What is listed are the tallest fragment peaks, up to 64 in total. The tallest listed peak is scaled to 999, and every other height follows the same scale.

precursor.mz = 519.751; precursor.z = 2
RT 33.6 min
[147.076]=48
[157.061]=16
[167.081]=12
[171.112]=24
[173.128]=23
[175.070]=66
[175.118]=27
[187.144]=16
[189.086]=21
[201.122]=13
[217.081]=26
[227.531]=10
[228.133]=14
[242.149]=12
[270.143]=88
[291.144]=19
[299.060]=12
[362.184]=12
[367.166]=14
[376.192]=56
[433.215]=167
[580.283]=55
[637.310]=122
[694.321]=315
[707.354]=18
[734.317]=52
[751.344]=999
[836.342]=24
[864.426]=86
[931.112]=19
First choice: SSLGGGFGGGSR
Posterior probability: 99%
Molecular formula: C42H67N15O16
Theoretical neutral mass: 1037.4890 Da
Explained intensity: 92%
Bond coverage: 8 of 11
From protein: Keratin, type I cytoskeletal 9 (KRT9, P35527)
Neutral mass: 1037.487 Da
Residues the ladder does not order: G9-S11
Assigned peaks:
  751.344 y9
  694.321 y8
  433.215 y5
  637.310 y7
  270.143 b3-H2O
  864.426 y10
  175.070 b2
  376.192 y4
  580.283 y6
  734.317 y9-NH3
  147.076 a2
  175.118 y1
  171.112 internal LG
  173.128 internal SL-CO
  157.061 b2-H2O
  228.133 internal LGG
  367.166 y9-H2O++
  201.122 internal SL

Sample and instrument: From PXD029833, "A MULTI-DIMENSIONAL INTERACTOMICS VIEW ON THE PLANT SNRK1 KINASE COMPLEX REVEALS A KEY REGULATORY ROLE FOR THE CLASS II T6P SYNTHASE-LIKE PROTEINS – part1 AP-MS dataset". Species of origin: Arabidopsis thaliana. Proteins were cut into peptides with trypsin.